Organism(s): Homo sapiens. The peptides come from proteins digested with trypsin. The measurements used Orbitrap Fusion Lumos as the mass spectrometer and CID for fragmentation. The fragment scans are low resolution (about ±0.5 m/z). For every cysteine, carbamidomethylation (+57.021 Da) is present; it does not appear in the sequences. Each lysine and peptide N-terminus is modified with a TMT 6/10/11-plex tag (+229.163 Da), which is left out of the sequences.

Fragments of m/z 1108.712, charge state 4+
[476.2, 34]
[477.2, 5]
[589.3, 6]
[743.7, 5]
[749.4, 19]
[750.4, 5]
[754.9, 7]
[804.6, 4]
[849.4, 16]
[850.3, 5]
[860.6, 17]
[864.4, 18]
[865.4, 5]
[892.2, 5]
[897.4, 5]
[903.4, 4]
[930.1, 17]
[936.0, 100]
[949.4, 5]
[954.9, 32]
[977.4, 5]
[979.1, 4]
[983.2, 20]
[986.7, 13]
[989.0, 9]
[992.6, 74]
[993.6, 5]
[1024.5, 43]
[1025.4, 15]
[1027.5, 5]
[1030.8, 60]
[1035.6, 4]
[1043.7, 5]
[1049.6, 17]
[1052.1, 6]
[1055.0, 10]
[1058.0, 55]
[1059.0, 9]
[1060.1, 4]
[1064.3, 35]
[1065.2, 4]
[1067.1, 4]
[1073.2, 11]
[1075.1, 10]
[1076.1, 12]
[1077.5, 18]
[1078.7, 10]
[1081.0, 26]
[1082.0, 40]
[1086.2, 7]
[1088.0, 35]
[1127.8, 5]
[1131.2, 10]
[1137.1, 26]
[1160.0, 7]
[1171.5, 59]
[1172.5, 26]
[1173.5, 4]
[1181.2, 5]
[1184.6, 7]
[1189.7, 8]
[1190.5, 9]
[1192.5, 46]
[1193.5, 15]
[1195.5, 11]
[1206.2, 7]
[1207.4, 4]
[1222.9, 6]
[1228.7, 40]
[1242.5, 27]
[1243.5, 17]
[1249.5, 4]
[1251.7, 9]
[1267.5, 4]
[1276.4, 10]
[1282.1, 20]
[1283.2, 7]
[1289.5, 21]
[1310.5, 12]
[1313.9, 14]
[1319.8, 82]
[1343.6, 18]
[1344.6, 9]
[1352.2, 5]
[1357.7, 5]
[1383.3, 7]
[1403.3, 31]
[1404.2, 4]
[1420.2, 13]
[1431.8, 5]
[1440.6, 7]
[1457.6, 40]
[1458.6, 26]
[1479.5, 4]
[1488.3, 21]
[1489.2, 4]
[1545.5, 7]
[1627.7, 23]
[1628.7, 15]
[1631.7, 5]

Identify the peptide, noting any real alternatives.
* NCETDIDDCRPNPCHNGGSCTDGINTAFCDCLPGFR - 99%

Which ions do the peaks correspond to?
y(4)+	476.2
y(5)+	589.3
y(6)+	749.4
y(7)+	864.4
y(8)+	1024.5
y(9)+	1171.5
y(10)+	1242.5
y(11)+	1343.6
y(12)+	1457.6
y(14)+	1627.7
y(21)++	1160.0
y(22)++	1228.7
y(28)+++	1081.0
y(31)+++	1195.5
y(34)+++	1310.5
b(5)+	849.4
b(7)+	1077.5
b(8)+	1192.5
b(10)++	754.9
b(12)++	860.6
b(14)++	989.0
b(22)++	1403.3
b(22)+++	936.0
b(23)++	1431.8
b(23)+++	954.9
b(24)++	1488.3
b(24)+++	992.6
b(25)+++	1030.8
b(26)+++	1064.3
b(27)+++	1088.0
b(28)+++	1137.1
b(29)+++	1190.5
b(31)+++	1282.1
b(32)+++	1319.8
b(35)+++	1420.2
y(12)-NH3+	1440.6
y(4)+ isotope	477.2
y(6)+ isotope	750.4
b(5)+ isotope	850.3
y(7)+ isotope	865.4
y(8)+ isotope	1025.4
y(9)+ isotope	1172.5
b(8)+ isotope	1193.5
y(10)+ isotope	1243.5
y(11)+ isotope	1344.6
y(12)+ isotope	1458.6
y(14)+ isotope	1628.7

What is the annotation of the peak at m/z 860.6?
The identity of the m/z 860.6 peak is b(12)++: the first 12 residues (NCETDIDDCRPN), charge 2+.

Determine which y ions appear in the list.
y4, y5, y6, y7, y8, y9, y10, y11, y12, y14, y21, y22, y28, y31 and y34.

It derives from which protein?
Neurogenic locus notch homolog protein 1 (NOTCH1, P46531), residues 903 to 938.